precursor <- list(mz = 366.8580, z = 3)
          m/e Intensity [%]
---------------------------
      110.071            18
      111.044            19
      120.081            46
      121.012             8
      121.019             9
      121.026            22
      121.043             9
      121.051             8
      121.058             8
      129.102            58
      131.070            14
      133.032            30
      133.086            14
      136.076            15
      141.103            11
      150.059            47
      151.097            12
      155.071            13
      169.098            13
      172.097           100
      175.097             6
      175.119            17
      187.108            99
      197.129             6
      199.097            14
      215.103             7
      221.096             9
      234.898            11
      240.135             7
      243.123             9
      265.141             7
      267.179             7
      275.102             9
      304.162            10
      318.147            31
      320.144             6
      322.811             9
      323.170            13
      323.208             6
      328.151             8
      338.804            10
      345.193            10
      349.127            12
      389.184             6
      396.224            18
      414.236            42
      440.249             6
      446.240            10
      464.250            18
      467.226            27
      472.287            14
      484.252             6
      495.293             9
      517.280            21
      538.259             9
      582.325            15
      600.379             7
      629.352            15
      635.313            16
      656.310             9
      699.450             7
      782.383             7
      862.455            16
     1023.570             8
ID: STKFPAYER (confidence 99%)
Calculated monoisotopic mass: 1097.5506 Da
Bonds covered: 6 of 8
Peak identities:
immonium F	120.08
immonium Y	136.08
y1	175.12
y2	304.16
b4-H2O	446.24
b4	464.25
y3	467.23
y4	538.26
y5	635.31
y6	782.38

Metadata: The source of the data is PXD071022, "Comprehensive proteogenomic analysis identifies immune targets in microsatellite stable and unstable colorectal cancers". Source organism: Homo sapiens. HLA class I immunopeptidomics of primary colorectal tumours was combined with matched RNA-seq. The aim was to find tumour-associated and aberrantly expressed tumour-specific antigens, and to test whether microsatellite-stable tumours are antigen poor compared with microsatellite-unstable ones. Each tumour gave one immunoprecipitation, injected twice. Conditions of this sample: material: primary tumor tissue (colon); clinical group: colorectal adenocarcinoma; extract: HLA class I peptides (W6/32 immunoprecipitation). Enzyme field: none; sample not digested. The mass spectrometer used for acquisition was Orbitrap Ascend.